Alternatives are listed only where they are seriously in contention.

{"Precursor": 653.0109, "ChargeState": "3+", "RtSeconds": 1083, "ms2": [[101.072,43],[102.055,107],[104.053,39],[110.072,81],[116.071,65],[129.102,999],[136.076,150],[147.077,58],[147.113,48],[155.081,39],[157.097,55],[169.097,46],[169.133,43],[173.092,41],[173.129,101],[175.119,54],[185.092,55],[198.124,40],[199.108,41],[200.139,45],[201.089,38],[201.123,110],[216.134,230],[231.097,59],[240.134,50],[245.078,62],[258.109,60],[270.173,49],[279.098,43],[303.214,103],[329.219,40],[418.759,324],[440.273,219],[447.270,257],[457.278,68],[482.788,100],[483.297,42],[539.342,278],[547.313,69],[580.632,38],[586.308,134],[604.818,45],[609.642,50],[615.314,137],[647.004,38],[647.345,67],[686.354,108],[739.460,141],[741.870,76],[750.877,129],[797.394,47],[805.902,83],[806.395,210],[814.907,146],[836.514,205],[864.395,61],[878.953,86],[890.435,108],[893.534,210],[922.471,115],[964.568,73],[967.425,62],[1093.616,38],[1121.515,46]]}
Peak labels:
147.113  y1 +K
303.214  y2 +R
440.273  y3 +H
539.342  y4 +V
270.173  y4^2
739.460  y6 +SI
836.514  y7 +P
418.759  y7^2
893.534  y8 +G
447.270  y8^2
964.568  y9 +A
482.788  y9^2
1093.616  y10 +E
547.313  y10^2
604.818  y11^2 +D
686.354  y12^2 +Y
750.877  y13^2 +E
814.907  y14^2 +Q
878.953  y15^2 +K
586.308  y15^3
922.471  y16^2 +S
615.314  y16^3
201.123  b2 +IS
329.219  b3 +K
457.278  b4 +Q
1121.515  b10
129.102  y1-H2O
741.870  y13-H2O^2
805.902  y14-H2O^2
806.395  y14-NH3^2
173.129  a2
647.004  precursor-H2O^3
155.081  internal GP
157.097  internal PS-CO
173.092  internal EA-CO
185.092  internal PS
198.124  internal SK-H2O
201.089  internal EA
216.134  internal SK
245.078  internal DE
258.109  internal QE
279.098  internal YD
101.072  imm(Q)
102.055  imm(E)
110.072  imm(H)
136.076  imm(Y)
647.345  precursor-H2O^3 iso1
Candidate peptides:
1) ISKQEYDEAGPSIVHRK - confident, 99%
Bond coverage: 15 of 16; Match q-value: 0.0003; Measured neutral mass: 1956.011 Da; Residues whose order the peaks leave open: S12-I13

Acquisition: The sample originates from Siniperca chuatsi. The study profiles the peptidome of Chouguiyu, a traditional fermented mandarin fish, after 0, 4 and 8 days of fermentation, with three samples per time point. It aims to identify ACE inhibitory peptides, their precursor proteins, and the microbes whose proteases may form them. Sample conditions: material: fermented fish (Chouguiyu); treatment: spontaneous fermentation; time: 8 days fermentation; extract: peptide extract (0.01 M HCl, ethanol deproteinised). The peptides were analyzed without enzymatic digestion. MS instrument: Q Exactive HF | fragmentation: HCD.